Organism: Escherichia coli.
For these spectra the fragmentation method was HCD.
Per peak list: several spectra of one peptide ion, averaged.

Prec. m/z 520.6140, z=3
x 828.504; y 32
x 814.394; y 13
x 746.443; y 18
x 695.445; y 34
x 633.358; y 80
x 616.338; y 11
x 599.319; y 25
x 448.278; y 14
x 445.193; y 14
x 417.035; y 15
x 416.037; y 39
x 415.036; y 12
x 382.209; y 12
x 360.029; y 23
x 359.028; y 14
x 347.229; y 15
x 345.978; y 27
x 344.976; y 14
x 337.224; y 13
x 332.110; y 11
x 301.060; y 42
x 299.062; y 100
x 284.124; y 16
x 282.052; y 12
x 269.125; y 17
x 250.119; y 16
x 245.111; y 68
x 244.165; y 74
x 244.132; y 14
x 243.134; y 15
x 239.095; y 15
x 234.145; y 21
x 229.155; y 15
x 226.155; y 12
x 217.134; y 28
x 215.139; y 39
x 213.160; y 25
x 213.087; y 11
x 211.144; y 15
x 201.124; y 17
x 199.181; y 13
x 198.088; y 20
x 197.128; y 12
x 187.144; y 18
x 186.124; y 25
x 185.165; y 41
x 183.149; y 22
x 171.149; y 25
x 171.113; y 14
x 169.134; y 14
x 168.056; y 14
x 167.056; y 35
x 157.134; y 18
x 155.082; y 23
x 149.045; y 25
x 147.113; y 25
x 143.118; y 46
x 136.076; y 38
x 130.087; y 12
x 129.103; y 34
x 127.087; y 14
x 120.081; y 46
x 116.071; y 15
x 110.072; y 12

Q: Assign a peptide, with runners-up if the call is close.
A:
1. LTDDLANAINATLSK [very high]

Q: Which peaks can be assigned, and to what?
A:
129.103  y1-H2O
130.087  y1-NH3
147.113  y1
187.144  a2
197.128  b2-H2O
215.139  b2
234.145  y2
347.229  y3
445.193  b4
448.278  y4
633.358  y6
746.443  y7
814.394  b8

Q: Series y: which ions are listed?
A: y1, y2, y3, y4, y6 and y7.